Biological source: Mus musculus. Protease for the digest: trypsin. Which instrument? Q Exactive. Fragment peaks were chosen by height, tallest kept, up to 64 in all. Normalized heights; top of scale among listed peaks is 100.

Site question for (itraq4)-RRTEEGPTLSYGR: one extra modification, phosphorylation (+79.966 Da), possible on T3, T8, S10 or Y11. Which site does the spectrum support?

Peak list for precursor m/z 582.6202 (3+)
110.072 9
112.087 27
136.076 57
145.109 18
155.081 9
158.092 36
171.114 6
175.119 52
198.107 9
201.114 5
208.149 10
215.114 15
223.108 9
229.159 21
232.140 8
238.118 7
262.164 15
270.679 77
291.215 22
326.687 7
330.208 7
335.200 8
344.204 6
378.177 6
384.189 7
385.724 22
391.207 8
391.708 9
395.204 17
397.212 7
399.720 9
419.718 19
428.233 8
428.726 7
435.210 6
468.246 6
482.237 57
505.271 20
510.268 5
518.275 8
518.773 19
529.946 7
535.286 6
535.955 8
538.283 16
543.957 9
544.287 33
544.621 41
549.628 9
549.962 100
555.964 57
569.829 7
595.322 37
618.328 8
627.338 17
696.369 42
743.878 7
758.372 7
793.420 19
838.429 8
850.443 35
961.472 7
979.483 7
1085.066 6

Fits T3, not T8: y6 at 696.369, y7 at 793.420 and y8 at 850.443. When tested against y4 at 482.237, y5 at 595.322 and y6 at 696.369, the placement at T3 holds and the placement at S10 does not. T3 accounts for y4 at 482.237, y5 at 595.322 and y6 at 696.369, which Y11 cannot do. The modified site is T3, giving (itraq4)-RRT(ph)EEGPTLSYGR.

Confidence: very high
Labelled peaks: [(112.087, "Imm-R-NH3"), (136.076, "Imm-Y"), (145.109, "whole tag"), (155.081, "int GP"), (158.092, "y1-NH3"), (175.119, "y1"), (198.107, "y3(2+)"), (215.114, "y2-NH3"), (229.159, "b2(2+)"), (232.140, "y2"), (270.679, "b3-H3PO4(2+)"), (335.200, "b4-H3PO4(2+)"), (378.177, "y3-NH3"), (384.189, "b4(2+)"), (395.204, "y3"), (397.212, "y7(2+)"), (399.720, "b5-H3PO4(2+)"), (428.233, "b6-H3PO4(2+)"), (482.237, "y4"), (549.962, "precursor-H3PO4(3+)"), (595.322, "y5"), (627.338, "b10-H3PO4(2+)"), (696.369, "y6"), (793.420, "y7"), (850.443, "y8"), (961.472, "y9-H2O"), (979.483, "y9")]